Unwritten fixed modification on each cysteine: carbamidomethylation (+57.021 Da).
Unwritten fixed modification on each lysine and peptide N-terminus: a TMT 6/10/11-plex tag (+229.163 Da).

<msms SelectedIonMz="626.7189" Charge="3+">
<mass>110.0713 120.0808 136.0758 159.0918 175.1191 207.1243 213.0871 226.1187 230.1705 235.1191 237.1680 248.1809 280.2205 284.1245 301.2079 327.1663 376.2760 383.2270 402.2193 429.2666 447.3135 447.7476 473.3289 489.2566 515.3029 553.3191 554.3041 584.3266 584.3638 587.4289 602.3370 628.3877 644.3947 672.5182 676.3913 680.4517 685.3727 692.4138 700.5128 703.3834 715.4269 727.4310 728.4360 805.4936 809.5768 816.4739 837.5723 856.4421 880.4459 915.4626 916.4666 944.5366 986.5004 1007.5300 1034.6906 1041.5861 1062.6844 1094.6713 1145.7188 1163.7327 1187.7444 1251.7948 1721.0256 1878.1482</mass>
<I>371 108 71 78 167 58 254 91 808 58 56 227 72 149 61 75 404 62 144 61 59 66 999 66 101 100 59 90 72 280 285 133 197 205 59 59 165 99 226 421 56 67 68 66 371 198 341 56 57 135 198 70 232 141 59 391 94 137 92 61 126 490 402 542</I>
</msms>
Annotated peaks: {"imm. H": 110.07, "imm. W": 159.09, "y1": 175.12, "intact tag": 230.17, "int PQT": 327.17, "y4": 489.26, "b1": 587.43, "y5": 602.34, "a2": 672.52, "b2": 700.51, "y6": 715.43, "a3": 809.58, "y7": 816.47, "b3": 837.57, "y8": 944.54, "a5": 1034.69, "y9": 1041.59, "b5": 1062.68, "b6-H2O": 1145.72, "b6": 1163.73, "prec": 1878.15}
Best hit: KIHPQTIIAGWR
Assignment confidence: 99%
Alternative assignments: -
Mods: only the fixed ones | Chemical formula: C82[13C]8H146N22[15N]2O19 | Monoisotopic mass: 1877.1405 Da | Error: -3.0 ppm | Explained intensity: 42% | Bonds covered: 9 of 11 | Neutral mass: 1877.135 Da | Order not fixed by the main ion series: A9-W11

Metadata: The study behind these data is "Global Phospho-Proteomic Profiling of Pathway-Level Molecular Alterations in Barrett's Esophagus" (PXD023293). The specimen is from Homo sapiens. Enzyme: trypsin. The instrument in this experiment was Q Exactive HF-X. Fragments with a clear isotope pattern were recalculated as singly charged ions.